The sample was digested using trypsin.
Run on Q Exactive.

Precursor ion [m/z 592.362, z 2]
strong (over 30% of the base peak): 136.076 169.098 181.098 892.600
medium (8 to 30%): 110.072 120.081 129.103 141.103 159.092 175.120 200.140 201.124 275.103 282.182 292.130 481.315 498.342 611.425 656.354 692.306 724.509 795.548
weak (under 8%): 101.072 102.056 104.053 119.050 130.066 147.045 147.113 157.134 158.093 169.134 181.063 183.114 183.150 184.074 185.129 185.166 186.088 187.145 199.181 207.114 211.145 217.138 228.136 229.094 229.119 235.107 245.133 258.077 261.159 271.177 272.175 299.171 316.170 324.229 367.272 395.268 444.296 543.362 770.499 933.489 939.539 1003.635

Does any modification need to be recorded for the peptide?
No, there is none to report.

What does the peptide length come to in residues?
Peptide length = 10 residues.

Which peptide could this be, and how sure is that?
YQPAIIPLLR, confident

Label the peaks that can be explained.
mz,ion
175.120,y1+
498.342,y4+
611.425,y5+
724.509,y6+
795.548,y7+
892.600,y8+
292.130,b2+
158.093,y1-NH3+
271.177,y2-NH3+
481.315,y4-NH3+
1003.635,y9-NH3+
275.103,b2-NH3+
141.103,internal-PA-CO
157.134,internal-AI-CO
169.098,internal-PA
183.150,internal-IP-CO
185.129,internal-AI
211.145,internal-IP
282.182,internal-PAI
324.229,internal-IIP
395.268,internal-PAII
101.072,Q immonium
136.076,Y immonium

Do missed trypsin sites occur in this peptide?
No missed sites.

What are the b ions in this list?
b2.

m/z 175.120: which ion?
m/z 175.120 is identified as y1+, representing the last residue (R), charge 1+.

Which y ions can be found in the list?
y1, y4, y5, y6, y7 and y8.